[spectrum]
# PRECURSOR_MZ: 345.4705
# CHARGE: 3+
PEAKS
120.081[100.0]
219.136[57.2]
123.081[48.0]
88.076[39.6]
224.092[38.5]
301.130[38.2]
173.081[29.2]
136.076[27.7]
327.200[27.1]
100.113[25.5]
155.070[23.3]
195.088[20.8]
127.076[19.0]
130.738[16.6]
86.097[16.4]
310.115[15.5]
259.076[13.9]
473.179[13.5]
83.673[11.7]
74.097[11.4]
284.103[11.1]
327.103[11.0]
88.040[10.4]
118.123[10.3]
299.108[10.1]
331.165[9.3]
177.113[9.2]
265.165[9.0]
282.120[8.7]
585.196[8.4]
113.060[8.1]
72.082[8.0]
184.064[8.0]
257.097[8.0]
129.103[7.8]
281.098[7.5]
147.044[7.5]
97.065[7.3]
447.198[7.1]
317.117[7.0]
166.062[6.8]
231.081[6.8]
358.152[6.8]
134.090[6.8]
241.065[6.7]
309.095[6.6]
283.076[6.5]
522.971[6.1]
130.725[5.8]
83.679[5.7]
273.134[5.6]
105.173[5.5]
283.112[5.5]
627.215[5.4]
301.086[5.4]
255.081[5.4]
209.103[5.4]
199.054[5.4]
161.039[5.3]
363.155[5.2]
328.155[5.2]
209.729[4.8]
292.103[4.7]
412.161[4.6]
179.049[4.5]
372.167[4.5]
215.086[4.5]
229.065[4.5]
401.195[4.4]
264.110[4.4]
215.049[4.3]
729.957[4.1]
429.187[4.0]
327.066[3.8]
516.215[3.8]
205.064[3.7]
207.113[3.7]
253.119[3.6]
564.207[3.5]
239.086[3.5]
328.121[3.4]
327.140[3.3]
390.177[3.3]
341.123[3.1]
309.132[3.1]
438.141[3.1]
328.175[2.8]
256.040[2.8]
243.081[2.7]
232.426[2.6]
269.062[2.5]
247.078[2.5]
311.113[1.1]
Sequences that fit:
#1 YHGDDGHSF 0.99
Molecular formula: C45H55N13O16
Monoisotopic mass: 1033.3890 Da
Mass error: +0.7 ppm
Matched intensity: 26%
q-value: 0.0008
Neutral mass: 1033.390 Da
Assigned peaks:
- 88.040: imm(D)
- 120.081: imm(F)
- 136.076: imm(Y)
- 253.119: y2
- 264.110: int. GHS-H2O
- 273.134: a2
- 282.120: int. GHS
- 301.130: b2
- 310.115: int. HGD
- 358.152: b3
- 372.167: y3-H2O
- 390.177: y3
- 429.187: y4-H2O
- 447.198: y4
- 473.179: b4
- 627.215: b6-H2O

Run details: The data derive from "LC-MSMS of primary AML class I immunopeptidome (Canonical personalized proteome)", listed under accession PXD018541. Species: Homo sapiens. Experimental condition: material: leukemic blasts; clinical group: acute myeloid leukemia; extract: MHC class I peptides. The peptides were not produced by a protease digestion step. Instrument used: Q Exactive HF.